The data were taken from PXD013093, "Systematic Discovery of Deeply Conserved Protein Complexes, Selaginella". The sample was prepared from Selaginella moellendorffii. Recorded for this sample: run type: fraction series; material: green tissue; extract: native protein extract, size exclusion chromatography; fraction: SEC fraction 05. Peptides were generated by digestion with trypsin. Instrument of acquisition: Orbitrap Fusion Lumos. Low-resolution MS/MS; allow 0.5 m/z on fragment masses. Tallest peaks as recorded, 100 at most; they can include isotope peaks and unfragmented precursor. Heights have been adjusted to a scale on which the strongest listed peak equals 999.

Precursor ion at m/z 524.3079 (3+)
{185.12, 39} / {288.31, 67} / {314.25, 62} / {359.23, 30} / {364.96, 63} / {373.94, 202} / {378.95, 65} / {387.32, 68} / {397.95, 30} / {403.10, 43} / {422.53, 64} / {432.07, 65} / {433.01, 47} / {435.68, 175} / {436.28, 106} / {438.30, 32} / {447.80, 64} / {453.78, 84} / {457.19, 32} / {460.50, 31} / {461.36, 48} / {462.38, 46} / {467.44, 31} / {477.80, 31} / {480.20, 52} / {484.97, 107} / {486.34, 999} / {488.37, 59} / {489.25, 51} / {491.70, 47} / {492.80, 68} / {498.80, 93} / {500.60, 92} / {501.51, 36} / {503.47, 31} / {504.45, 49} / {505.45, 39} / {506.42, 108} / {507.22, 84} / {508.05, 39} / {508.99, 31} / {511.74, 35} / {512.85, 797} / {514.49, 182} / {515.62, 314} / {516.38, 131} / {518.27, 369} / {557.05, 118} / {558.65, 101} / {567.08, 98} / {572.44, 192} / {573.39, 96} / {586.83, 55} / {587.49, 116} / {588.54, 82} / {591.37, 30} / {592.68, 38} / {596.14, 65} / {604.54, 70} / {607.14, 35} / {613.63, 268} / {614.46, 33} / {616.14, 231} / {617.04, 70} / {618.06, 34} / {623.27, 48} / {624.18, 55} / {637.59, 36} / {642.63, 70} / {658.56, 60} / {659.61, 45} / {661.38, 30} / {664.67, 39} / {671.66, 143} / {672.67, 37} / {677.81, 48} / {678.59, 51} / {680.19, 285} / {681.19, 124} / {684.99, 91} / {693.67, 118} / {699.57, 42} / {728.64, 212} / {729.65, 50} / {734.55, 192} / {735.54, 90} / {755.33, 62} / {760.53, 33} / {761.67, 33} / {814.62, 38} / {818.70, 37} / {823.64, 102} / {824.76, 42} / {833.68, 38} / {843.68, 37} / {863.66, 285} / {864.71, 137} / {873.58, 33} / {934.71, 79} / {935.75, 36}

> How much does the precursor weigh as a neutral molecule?
1569.902 Da, the result of (m/z minus 1.00728) times 3.

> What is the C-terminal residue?
Arginine, R.

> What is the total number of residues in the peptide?
15 residues in total.

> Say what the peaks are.
288.31 [y2]; 515.62 [y4]; 572.44 [y5]; 671.66 [y6]; 728.64 [y7]; 693.67 [y13^2+]; 843.68 [b8]; 500.60 [b10^2+]; 573.39 [y5 13C]; 672.67 [y6 13C]; 729.65 [y7 13C]

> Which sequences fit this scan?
{"GKPLSFNVGVGQVIR": 0.90}

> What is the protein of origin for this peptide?
peptidylprolyl isomerase (SELMODRAFT_125292, D8SUQ0), residues 88 to 102 (other genes whose proteins hold it: 1).

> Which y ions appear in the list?
y2, y4, y5, y6, y7 and y13.